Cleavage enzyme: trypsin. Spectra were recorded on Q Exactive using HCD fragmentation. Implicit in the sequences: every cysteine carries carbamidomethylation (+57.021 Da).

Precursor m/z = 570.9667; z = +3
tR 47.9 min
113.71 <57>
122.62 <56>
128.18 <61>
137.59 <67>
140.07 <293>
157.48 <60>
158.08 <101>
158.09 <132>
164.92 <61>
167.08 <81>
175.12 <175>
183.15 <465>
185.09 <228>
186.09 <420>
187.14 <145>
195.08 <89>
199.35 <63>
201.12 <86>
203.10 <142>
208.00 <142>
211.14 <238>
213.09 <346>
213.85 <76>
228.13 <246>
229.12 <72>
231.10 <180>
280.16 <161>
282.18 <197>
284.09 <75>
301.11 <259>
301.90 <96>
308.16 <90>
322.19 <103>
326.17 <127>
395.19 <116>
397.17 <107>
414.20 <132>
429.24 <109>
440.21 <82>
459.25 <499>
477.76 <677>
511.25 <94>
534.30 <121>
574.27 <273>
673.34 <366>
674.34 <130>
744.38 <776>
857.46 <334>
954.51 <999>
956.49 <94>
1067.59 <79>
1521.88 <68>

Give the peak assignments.
175.12: y1, 322.19: y2, 459.25: y3, 574.27: y4, 673.34: y5, 744.38: y6, 857.46: y7, 429.24: y7^2, 954.51: y8, 477.76: y8^2, 1067.59: y9, 534.30: y9^2, 231.10: b2, 158.09: y1-NH3, 213.09: b2-H2O, 326.17: b3-H2O, 440.21: b4-H2O, 511.25: b5-H2O, 203.10: a2, 183.15: LP-CO internal, 186.09: NA internal, 201.12: DL-CO internal, 211.14: LP internal, 228.13: LN internal, 229.12: DL internal, 282.18: PLA internal, 301.11: NAD internal, 414.20: LNAD internal

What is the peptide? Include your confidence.
- ETLNADLPLAVDHFR, probability 0.99

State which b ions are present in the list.
b2.

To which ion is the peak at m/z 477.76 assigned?
Identity of m/z 477.76: y8^2 - the last 8 residues (PLAVDHFR), charge 2+.

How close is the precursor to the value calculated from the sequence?
+2.7 ppm, based on a calculated m/z of 570.9652.